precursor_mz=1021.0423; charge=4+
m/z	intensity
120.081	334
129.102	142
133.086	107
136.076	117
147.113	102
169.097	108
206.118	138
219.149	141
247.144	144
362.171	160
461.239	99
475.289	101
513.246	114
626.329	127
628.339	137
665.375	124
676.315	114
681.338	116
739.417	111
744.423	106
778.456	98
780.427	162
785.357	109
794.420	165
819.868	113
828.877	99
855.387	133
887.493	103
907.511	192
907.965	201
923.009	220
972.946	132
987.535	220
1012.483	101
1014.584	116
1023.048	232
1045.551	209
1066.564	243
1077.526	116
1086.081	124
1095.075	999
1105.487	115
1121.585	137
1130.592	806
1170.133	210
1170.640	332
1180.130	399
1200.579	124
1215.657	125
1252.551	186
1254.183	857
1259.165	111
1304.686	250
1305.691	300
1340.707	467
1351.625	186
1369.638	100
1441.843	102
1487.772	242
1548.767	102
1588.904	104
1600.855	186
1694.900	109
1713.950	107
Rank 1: FVDVLGLEEESLGSVPAPAC(cam)ALLLLFPLTAQHENFRK
Chance of being right: 0.90
Formula: C187H294N46O54S
Mass error: +0.2 ppm
Backbone bonds with an ion: 13 of 36
Source protein: Ubiquitin carboxyl-terminal hydrolase isozyme L1 (UCHL1, P09936)
Residues: 28-64
Taxon: Homo sapiens
Residues the ladder does not order: F1-V2, L5-L7, E8-V15, P16-A17, P18-A19, C20-L23, P27-H32, E33-R36
Labelled peaks: 147.113: y1; 1340.707: y11; 1487.772: y12; 1600.855: y13; 1713.950: y14; 1086.081: y18 2+; 1170.133: y20 2+; 780.427: y20 3+; 1254.183: y22 2+; 247.144: b2; 362.171: b3; 461.239: b4; 744.423: b7; 1694.900: b32 2+; 129.102: y1-H2O; 1200.579: b11-H2O; 219.149: a2; 513.246: int(PAC(cam)AL); 626.329: int(PAC(cam)ALL); 120.081: immonium F; 1170.640: y20 2+ 13C

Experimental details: Sample organism: Homo sapiens. Sample details: material: right atrium biopsy; clinical group: mitral valve regurgitation; fraction: 6. Digestion of the proteins employed trypsin. Run on Q Exactive, fragmented with HCD.